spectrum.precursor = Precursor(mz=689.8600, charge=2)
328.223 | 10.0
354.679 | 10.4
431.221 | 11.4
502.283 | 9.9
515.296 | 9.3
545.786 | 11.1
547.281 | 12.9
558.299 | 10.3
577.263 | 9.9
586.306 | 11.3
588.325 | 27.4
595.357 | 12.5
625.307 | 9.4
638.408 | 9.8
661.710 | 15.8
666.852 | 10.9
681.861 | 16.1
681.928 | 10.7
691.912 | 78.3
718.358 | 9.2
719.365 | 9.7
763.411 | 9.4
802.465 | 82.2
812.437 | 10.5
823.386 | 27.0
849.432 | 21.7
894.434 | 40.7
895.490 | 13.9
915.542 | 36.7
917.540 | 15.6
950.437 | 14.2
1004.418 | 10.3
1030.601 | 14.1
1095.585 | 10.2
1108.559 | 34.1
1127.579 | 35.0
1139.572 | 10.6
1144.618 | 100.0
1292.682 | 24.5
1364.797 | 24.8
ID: SFDNIK[hydroxyisobutyryl]NWIR
Est. probability: 90%
Other possibilities: -
Modifications: hydroxyisobutyrylation on K6
Formula: C63H95N17O18
Mass error: +1.0 ppm
Matched intensity: 35%
Cleavages seen: 5 of 9
Species: Mus musculus
Measured neutral mass: 1377.705 Da
Peaks accounted for: {"y7^2": 515.30, "b5": 577.26, "y4": 588.33, "y5": 802.47, "y6": 915.54, "y8-17": 1127.58, "y8": 1144.62}

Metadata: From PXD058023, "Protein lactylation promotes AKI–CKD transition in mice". The origin of the sample is Mus musculus. Recorded for this sample: material: kidney. Protease for the digest: trypsin. Mass spectrometer used: timsTOF Pro. Multiply charged fragments may be listed at their singly charged m/z, since the data were charge-deconvoluted.